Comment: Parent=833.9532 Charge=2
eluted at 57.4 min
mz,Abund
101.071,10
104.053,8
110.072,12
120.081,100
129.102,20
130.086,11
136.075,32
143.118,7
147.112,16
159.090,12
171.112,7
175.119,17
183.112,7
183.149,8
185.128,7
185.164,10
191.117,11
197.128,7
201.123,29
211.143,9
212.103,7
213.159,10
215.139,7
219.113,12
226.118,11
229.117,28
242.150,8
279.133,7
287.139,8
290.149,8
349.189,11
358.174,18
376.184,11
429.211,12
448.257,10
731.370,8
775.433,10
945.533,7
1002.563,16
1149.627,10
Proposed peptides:
1. EVFAAFGGIVDIVAMK (fairly high)
Mods: none | Calculated monoisotopic mass: 1665.8800 Da | Mass error: +7.1 ppm | Matched intensity: 68% | Protein match: RRM domain-containing protein (PCOR1329_LOCUS14800, A0ABN9QTI7) | Observed mass: 1665.892 Da
Peak assignments: 147.112: y1 | 349.189: y3 | 448.257: y4 | 775.433: y7 | 945.533: y9 | 1002.563: y10 | 1149.627: y11 | 229.117: b2 | 376.184: b3 | 129.102: y1-H2O | 130.086: y1-NH3 | 358.174: b3-H2O | 429.211: b4-H2O | 201.123: a2 | 143.118: internal GI-CO | 171.112: internal GI | 185.164: internal IV-CO | 191.117: internal FA-CO | 213.159: internal IV | 219.113: internal FA | 290.149: internal FAA | 104.053: Imm-M | 120.081: Imm-F

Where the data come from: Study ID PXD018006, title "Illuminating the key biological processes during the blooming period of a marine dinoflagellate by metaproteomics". The origin of the sample is Prorocentrum donghaiense. Sample conditions: material: cells (field phytoplankton); setting: coastal sea, dinoflagellate bloom area; extract: tryptic peptides, high-pH reversed-phase fraction. The protease used was trypsin. Which instrument and fragmentation? Q Exactive HF and HCD.